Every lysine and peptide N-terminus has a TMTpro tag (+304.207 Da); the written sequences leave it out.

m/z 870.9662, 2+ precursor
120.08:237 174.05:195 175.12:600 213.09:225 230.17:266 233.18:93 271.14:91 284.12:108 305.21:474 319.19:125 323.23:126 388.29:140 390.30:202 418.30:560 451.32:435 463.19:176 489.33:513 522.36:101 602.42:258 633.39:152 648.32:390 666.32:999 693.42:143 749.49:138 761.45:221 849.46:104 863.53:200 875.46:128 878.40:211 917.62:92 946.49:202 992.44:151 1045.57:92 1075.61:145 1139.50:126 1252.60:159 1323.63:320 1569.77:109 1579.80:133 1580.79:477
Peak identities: 175.12 y(1) +R; 666.32 y(5); 878.40 y(7) +PD; 992.44 y(8) +N; 1252.60 y(10) +LF; 1323.63 y(11) +A; 418.30 b(1) +L; 489.33 b(2) +A; 602.42 b(3) +L; 749.49 b(4) +F; 863.53 b(5) +N; 1075.61 b(7) +PD; 463.19 y(3)-NH3; 390.30 a(1); 213.09 int. PD; 120.08 imm. F; 305.21 whole tag
Candidate peptides:
1) LALFNPDVSW(kyn)DR (85%)
Modifications: oxidation to kynurenine on W10; Chemical formula: C73[13C]7H122N18[15N]2O23; Theoretical neutral mass: 1739.9167 Da; Precursor error: +0.6 ppm; Explained intensity: 58%; Cleavages seen: 7 of 11; Observed mass: 1739.918 Da; Order not fixed by the main ion series: P6-D7, V8-D11

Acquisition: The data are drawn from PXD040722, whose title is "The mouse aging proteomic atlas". The biological source of the sample is Mus musculus. The sample: strain: C57BL/6J; genotype: wild type; mixed in run: ages 6, 15, 24 and 30 months. The digest was prepared with trypsin. MS/MS acquired on Orbitrap Fusion Lumos.